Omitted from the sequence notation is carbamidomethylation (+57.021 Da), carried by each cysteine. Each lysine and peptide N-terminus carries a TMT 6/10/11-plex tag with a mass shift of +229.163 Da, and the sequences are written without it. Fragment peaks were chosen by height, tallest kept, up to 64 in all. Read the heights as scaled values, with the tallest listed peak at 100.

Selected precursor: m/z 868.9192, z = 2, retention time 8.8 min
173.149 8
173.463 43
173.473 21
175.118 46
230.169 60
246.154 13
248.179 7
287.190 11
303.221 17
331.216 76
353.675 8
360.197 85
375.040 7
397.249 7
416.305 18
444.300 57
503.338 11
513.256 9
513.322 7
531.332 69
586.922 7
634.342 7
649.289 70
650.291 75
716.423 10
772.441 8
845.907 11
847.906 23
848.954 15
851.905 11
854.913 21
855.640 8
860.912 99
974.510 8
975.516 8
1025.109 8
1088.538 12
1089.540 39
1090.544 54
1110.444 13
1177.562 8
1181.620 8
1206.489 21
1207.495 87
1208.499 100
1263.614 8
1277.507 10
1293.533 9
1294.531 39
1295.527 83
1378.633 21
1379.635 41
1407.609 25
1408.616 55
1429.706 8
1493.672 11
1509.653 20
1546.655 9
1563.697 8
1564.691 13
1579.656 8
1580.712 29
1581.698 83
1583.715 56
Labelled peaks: 175.118 (y1+), 246.154 (y2+), 360.197 (y3+), 649.289 (y6+), 1206.489 (y12+), 1293.533 (y13+), 331.216 (b1+), 444.300 (b2+), 531.332 (b3+), 772.441 (b6+), 1088.538 (b9+), 513.322 (b3-H2O+), 303.221 (a1+), 416.305 (a2+), 503.338 (a3+), 230.169 (whole tag)
Suggested sequence: TISPSGSNDSSDNAR (90%)
Modifications: only the fixed ones
Mass error: +3.6 ppm
Explained intensity: 31%
Protein match: BSD domain-containing protein (CTHT_0041350, G0SA84)
Species: Chaetomium thermophilum

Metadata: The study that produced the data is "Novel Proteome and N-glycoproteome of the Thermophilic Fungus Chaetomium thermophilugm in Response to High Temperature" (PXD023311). Species sampled: Thermochaetoides thermophila. Conditions of this sample: strain: CGMCC 3.17990; material: mycelium; medium: CCM medium; time: 3 days growth; temperature: 30, 50 and 55 °C mixed in one TMT set; fraction: 5. Enzymatic digestion was performed using trypsin. Instrument used: Q Exactive Plus. Fragmentation used: HCD.